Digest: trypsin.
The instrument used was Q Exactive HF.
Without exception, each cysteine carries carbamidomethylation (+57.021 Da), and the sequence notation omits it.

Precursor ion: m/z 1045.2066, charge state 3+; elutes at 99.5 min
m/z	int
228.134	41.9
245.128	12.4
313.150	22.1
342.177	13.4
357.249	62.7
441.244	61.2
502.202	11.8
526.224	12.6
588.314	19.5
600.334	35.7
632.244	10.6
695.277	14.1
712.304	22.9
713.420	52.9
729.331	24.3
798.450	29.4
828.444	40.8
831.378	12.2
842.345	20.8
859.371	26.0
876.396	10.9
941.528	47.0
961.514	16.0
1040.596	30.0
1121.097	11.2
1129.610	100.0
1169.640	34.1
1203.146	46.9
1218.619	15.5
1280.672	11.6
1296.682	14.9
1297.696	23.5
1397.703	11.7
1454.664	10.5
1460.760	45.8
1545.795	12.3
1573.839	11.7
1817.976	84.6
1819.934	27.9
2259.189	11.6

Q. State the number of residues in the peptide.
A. It has 28 residues.

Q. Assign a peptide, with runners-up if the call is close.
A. NLNSNWFPAGSKPFIYQEVIDLGGEPIK
Confidence: 99%
Other contenders: none

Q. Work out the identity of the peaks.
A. y_21^2 at 1129.610; y_16 at 1817.976; y_3 at 357.249; internal PAGSK at 441.244; y_7 at 713.420; y_9 at 941.528; y_22^2 at 1203.146; y_13 at 1460.760; b_2 at 228.134; y_8 at 828.444; y_6 at 600.334; y_11 at 1169.640; y_10 at 1040.596; b_7-NH3 at 859.371; b_6 at 729.331; y_12 at 1297.696; b_6-NH3 at 712.304; internal PAGS at 313.150; b_3 at 342.177; b_5-NH3 at 526.224; internal FP at 245.128; internal NSNW at 502.202; y_14 at 1573.839; y_12-NH3 at 1280.672; y_21-NH3^2 at 1121.097; b_7 at 876.396

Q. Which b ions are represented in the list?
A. b2, b3, b6 and b7.

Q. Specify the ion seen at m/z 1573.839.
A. The m/z 1573.839 peak is y_14, meaning the last 14 residues (IYQEVIDLGGEPIK), charge 1+.